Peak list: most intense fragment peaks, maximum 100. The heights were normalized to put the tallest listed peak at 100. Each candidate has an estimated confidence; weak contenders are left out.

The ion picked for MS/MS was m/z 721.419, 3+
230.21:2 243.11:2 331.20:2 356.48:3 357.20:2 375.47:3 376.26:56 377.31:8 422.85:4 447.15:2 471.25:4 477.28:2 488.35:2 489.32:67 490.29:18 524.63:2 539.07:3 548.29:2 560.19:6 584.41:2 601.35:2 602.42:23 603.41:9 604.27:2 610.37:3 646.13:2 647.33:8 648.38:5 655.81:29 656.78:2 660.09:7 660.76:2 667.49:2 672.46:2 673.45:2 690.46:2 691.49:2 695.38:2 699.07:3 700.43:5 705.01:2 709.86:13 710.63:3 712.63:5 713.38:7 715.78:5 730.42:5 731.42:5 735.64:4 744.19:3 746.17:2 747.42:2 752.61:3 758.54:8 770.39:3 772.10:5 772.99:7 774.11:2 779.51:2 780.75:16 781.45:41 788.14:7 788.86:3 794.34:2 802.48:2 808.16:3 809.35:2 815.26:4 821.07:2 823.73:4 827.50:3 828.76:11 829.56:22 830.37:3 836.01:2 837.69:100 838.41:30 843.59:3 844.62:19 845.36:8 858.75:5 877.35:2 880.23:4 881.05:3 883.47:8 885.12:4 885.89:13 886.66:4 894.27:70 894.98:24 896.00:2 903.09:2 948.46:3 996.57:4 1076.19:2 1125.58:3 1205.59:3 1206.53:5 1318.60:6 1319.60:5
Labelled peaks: y1 +K[TMT6plex] = 376.26 | y2 +L = 489.32 | y3 +L = 602.42 | y4 +Q = 730.42 | y5 +N = 844.62 | y11²⁺ = 758.54 | y13²⁺ +AV = 843.59 | b4 = 477.28 | b5 +A = 548.29 | b6 +V = 647.33 | b11 = 1205.59 | b12 +L = 1318.60 | b14²⁺ +NQ = 780.75 | b15²⁺ +L = 837.69 | b16²⁺ +L = 894.27 | y3-H2O = 584.41 | y5-NH3 = 827.50 | b7-H2O = 700.43 | b15-H2O²⁺ or b15-NH3²⁺ = 828.76 | y1 M+1 = 377.31 | y2 M+1 = 490.29 | b12 M+1 = 1319.60
Plausible peptides: {"HILLAVANDEELNQLLK[TMT6plex]": "confident"}
Mods: a TMT 6/10/11-plex tag on K17
Monoisotopic mass: 2161.2310 Da
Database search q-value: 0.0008
Neutral mass: 2161.235 Da

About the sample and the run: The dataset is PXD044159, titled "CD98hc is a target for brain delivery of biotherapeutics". Taxonomy: Homo sapiens. Protein digestion was performed with trypsin. For these measurements the instrument was Orbitrap Fusion and fragmentation was done by CID. Low-resolution MS/MS; allow 0.5 m/z on fragment masses.